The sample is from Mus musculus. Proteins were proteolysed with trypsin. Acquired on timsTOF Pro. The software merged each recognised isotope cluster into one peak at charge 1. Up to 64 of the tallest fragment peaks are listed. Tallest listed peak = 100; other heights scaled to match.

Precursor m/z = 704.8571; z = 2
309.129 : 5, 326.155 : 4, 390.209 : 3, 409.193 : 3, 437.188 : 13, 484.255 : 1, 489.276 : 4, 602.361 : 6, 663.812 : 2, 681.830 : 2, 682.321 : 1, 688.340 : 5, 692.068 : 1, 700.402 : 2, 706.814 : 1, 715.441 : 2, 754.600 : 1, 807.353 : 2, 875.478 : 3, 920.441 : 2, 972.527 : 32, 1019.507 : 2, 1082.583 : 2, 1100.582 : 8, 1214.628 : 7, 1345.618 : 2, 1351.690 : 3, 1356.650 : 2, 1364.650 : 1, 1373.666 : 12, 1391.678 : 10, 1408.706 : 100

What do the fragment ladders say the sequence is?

With m/z 704.8571 and charge 2+, the precursor has a neutral mass of 1407.700 Da.

Here is the y series, read from the C-terminus and starting from water plus a proton (19.018):
y? 390.209: +371.191 = an open gap
y? 489.276: +99.067 = V
y? 602.361: +113.085 = L/I
y? 715.441: +113.080 = L/I
y? 875.478: +160.037 = C(+57.02)
y? 972.527: +97.049 = P
y? 1100.582: +128.055 = Q
y? 1214.628: +114.046 = N
y? 1351.690: +137.062 = H
Last y ion to MH+: 57.02 = G

b ladder from the N-terminus, baseline proton = 1.007:
b? 309.129: +308.122 = an open gap
b? 437.188: +128.059 = Q
b? 807.353: +370.165 = an open gap
b? 920.441: +113.088 = L/I
b? 1019.507: +99.066 = V
From the last b ion up to MH+ less water: 371.19 = an open gap

The steps fix GHNQPC(cam)LLV[371.191], where a mass stands for residues that they leave open. Mass does not tell L from I, so L stands for either.

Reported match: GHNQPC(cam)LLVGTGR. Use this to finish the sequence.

The gap of 371.191 is GTGR, calculated 371.192.
Peptide mass: 1407.704 Da (calculated).

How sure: 0.99
Interpreted peaks: {"b3": 309.129, "y4": 390.209, "a4": 409.193, "b4": 437.188, "PC(cam)LL internal": 484.255, "y5": 489.276, "y6": 602.361, "y7": 715.441, "b7": 807.353, "y8": 875.478, "b8": 920.441, "y9": 972.527, "b9": 1019.507, "y10-H2O": 1082.583, "y10": 1100.582, "y11": 1214.628, "y12": 1351.690, "parent": 1408.706}